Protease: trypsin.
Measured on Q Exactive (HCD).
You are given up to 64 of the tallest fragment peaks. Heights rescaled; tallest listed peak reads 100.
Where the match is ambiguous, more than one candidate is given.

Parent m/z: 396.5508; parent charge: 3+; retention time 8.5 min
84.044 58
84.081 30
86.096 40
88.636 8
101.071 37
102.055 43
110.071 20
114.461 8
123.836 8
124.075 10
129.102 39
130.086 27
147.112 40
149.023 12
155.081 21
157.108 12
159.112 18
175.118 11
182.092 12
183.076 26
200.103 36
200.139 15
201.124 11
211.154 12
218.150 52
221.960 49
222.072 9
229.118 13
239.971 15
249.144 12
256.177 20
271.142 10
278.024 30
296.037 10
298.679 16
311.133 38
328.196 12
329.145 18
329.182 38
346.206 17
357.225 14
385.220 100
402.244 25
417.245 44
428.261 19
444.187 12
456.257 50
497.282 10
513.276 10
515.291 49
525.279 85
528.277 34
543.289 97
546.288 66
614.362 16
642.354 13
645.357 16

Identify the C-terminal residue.
It is lysine (K).

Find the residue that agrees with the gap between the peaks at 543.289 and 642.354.
A gap of 99.065 fits valine (V), residue mass 99.068.

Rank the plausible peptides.
#1 RVEASVEAQAK (prob. 99%)

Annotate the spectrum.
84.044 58 E-H2O immonium
84.081 30 K-NH3 immonium
86.096 40 none
88.636 8 none
101.071 37 Q immonium
102.055 43 E immonium
110.071 20 none
114.461 8 none
123.836 8 none
124.075 10 none
129.102 39 y1-H2O
130.086 27 y1-NH3
147.112 40 y1
149.023 12 none
155.081 21 none
157.108 12 none
159.112 18 none
175.118 11 none
182.092 12 none
183.076 26 none
200.103 36 internal-AQ
200.139 15 y2-H2O
201.124 11 y2-NH3
211.154 12 none
218.150 52 y2
221.960 49 none
222.072 9 none
229.118 13 internal-VE
239.971 15 none
249.144 12 none
256.177 20 b2
271.142 10 internal-AQA
278.024 30 none
296.037 10 none
298.679 16 none
311.133 38 internal-EAQ-H2O
328.196 12 y3-H2O
329.145 18 internal-EAQ
329.182 38 y3-NH3
346.206 17 y3
357.225 14 a3
385.220 100 b3
402.244 25 none
417.245 44 y4
428.261 19 a4
444.187 12 none
456.257 50 b4
497.282 10 none
513.276 10 none
515.291 49 a5
525.279 85 b5-H2O
528.277 34 y5-H2O
543.289 97 b5
546.288 66 y5
614.362 16 a6
642.354 13 b6
645.357 16 y6

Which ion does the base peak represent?
The peak at m/z 385.220 belongs to b3, i.e. the first 3 residues (RVE), charge 1+.

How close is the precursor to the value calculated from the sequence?
The calculated m/z equals 396.5508; accordingly, the error equals 0.0 ppm.

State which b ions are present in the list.
b2, b3, b4, b5 and b6.

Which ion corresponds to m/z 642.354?
It is b6 at m/z 642.354: the first 6 residues (RVEASV), charge 1+.